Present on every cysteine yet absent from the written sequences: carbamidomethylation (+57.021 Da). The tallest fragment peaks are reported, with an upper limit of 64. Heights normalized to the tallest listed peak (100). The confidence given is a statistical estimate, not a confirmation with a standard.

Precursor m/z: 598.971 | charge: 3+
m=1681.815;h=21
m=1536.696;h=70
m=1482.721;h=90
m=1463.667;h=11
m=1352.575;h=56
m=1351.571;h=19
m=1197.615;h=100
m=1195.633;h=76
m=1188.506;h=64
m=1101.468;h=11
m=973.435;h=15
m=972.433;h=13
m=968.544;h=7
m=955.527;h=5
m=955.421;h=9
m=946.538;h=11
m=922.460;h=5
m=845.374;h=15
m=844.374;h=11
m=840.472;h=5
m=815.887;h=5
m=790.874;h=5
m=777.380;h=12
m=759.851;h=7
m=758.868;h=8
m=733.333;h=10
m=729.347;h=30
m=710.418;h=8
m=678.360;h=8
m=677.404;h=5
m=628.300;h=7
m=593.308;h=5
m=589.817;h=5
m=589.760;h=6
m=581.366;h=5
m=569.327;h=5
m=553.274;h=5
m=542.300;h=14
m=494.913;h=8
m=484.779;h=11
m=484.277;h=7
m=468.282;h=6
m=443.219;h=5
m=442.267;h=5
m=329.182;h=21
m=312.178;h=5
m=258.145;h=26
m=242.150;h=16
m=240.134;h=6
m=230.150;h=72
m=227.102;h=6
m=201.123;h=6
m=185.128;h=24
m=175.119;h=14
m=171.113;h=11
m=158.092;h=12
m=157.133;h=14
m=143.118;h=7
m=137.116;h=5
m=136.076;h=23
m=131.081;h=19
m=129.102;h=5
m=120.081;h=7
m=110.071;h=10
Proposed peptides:
- LGAAPEEESAYVAGEK[+8.0142]R[+10.0083] | 0.60
- anything else | 0.40
Precursor neutral mass: 1793.891 Da
Peak annotations:
185.128 → y1
677.404 → y6
840.472 → y7
1482.721 → y13
777.380 → y14(2+)
1681.815 → y16
171.113 → b2
242.150 → b3
143.118 → a2
136.076 → imm(Y)

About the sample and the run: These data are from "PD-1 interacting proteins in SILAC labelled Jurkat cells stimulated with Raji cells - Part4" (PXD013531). The analysed material came from Homo sapiens. Sample details: strain: Jurkat T cells with heavy-labelled Raji B cells; material: PD-1-OST affinity-purified complexes from cell lysate; extract: Strep-Tactin affinity purification. The digesting enzyme was trypsin. Instrument = Orbitrap Fusion Lumos. Multiply charged fragments may be listed at their singly charged m/z, since the data were charge-deconvoluted.